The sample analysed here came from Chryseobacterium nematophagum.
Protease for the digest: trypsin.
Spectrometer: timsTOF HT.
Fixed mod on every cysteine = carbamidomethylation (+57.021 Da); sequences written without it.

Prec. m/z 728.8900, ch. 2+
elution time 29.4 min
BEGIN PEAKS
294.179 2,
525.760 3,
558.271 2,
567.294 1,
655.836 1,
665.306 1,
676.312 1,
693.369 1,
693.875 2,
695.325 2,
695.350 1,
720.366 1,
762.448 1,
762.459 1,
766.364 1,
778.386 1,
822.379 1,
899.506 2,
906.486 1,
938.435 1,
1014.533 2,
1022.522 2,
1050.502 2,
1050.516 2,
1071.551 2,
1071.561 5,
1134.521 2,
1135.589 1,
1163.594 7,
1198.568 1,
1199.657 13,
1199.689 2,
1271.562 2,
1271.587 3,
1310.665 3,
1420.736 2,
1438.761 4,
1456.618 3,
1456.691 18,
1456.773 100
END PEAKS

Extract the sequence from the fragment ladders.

The precursor ion (m/z 728.8900, charge 2+) has a neutral mass of 1455.765 Da.

The y series is read from the C-terminus and starts from water plus a proton (19.018):
y2 294.179: +275.161 = maybe F + K; order not shown
y(n) 762.448: +468.269 = a gap (residues unknown)
y(n) 899.506: +137.058 = H
y(n) 1014.533: +115.027 = D
y(n) 1071.561: +57.028 = G
y(n) 1199.657: +128.096 = K
From the final y ion to the whole peptide (MH+): 257.12 = maybe A + W, or E + Q; order not shown

Beginning at a proton (1.007), read the b ions from the N-terminus:
b(n) 558.271: +557.264 = a gap (residues unknown)
b(n) 695.325: +137.054 = H
b(n) 766.364: +71.039 = A
b(n) 1050.516: +284.152 = maybe Q + R; order not shown
b(n) 1163.594: +113.078 = L/I
b(n) 1310.665: +147.071 = F
Going from the last b ion to the whole peptide (MH+ minus water): 128.10 = K

Partial sequence: [257.12 Da]KGDHA[284.152 Da]LFK. Leu and Ile weigh the same, so both are written L.

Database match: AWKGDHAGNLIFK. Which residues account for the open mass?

AW accounts for the 257.12 gap (calc. 257.116).
GNL accounts for the 284.152 gap (calc. 284.148).
Its calculated mass is 1455.762 Da, and the precursor gives 1455.765.

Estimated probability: 0.99
Marked peaks: 294.18 (y2+), 525.76 (b10++), 558.27 (b5+), 655.84 (b12++), 693.37 (y12++), 693.88 (y12++ isotope), 695.33 (b6+), 720.37 (p-NH3++), 762.45 (y7+), 766.36 (b7+), 899.51 (y8+), 1014.53 (y9+), 1022.52 (a10+), 1050.52 (b10+), 1071.56 (y10+), 1163.59 (b11+), 1199.66 (y11+), 1310.67 (b12+), 1456.77 (p+)